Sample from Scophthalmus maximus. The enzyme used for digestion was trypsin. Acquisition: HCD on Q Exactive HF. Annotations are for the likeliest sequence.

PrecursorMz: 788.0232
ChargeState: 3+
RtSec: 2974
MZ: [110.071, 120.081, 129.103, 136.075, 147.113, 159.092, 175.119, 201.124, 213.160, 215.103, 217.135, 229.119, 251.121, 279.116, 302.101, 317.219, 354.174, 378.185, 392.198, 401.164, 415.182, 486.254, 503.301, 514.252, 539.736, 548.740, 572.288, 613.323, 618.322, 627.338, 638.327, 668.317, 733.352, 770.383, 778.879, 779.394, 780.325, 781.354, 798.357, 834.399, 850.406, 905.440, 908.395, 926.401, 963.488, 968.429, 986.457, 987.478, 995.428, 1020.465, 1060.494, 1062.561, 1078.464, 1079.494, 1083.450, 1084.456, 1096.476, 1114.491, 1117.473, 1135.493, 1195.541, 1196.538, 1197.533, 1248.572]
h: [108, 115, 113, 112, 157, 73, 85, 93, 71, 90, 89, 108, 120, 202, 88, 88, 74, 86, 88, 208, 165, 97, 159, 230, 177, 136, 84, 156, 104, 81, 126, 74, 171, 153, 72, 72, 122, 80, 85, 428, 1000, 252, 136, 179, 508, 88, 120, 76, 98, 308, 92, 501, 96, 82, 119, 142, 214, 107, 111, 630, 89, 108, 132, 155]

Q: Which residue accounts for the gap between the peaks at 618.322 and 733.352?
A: A gap of 115.030 fits aspartate (D), residue mass 115.027.

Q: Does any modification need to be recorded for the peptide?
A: Modifications to report: none.

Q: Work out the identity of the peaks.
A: 147.113 [y1 +K] | 317.219 [y3 +GI] | 503.301 [y4 +W] | 618.322 [y5 +D] | 733.352 [y6 +D] | 834.399 [y7 +T] | 905.440 [y8 +A] | 1020.465 [y9 +D] | 1135.493 [y10 +D] | 1248.572 [y11 +L] | 798.357 [b7] | 926.401 [b8 +Q] | 1114.491 [b10 +ST] | 129.103 [y1-H2O] | 1117.473 [y10-H2O] | 780.325 [b7-H2O] | 908.395 [b8-H2O] | 995.428 [b9-H2O] | 1096.476 [b10-H2O] | 548.740 [b10-H2O 2+] | 302.101 [internal-DDA] | 415.182 [internal-LDDA] | 110.071 [Imm-H] | 159.092 [Imm-W]

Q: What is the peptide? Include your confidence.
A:
- EEIAHSMQSTLDDATDDWGIK 99%